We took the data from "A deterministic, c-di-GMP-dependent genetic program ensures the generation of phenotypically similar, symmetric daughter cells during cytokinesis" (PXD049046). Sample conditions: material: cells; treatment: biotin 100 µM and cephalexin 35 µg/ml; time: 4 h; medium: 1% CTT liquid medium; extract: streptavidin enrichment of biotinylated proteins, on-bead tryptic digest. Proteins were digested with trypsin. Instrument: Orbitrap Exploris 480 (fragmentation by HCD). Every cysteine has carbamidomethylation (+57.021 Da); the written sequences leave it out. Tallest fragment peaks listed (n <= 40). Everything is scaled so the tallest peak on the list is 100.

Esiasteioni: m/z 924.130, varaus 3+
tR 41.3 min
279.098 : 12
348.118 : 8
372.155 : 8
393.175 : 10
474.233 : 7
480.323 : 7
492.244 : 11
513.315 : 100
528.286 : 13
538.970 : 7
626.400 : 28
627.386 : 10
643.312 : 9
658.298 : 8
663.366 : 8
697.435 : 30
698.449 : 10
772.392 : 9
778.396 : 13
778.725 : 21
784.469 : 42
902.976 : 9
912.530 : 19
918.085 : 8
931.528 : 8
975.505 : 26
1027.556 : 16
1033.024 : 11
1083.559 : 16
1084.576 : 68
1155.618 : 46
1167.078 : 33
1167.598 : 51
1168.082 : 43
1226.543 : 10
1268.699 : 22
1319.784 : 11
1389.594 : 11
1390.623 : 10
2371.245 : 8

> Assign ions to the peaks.
513.315	y5
626.400	y6
697.435	y7
784.469	y8
912.530	y9
1027.556	y10
1084.576	y11
1155.618	y12
1268.699	y13
393.175	b4
492.244	b5
1226.543	b11
1389.594	b12
474.233	b5-H2O
372.155	internal-AGDQ

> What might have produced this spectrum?
GSTFVAQDFSWYLLAGDQSALPAIGR (99%)

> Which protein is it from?
Iron-chelator utilization protein (MXAN_3639, Q1D697), residues 135 to 160.

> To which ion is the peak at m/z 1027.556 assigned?
Assignment for m/z 1027.556: y10, i.e. the last 10 residues (DQSALPAIGR), charge 1+.

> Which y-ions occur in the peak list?
y5, y6, y7, y8, y9, y10, y11, y12 and y13.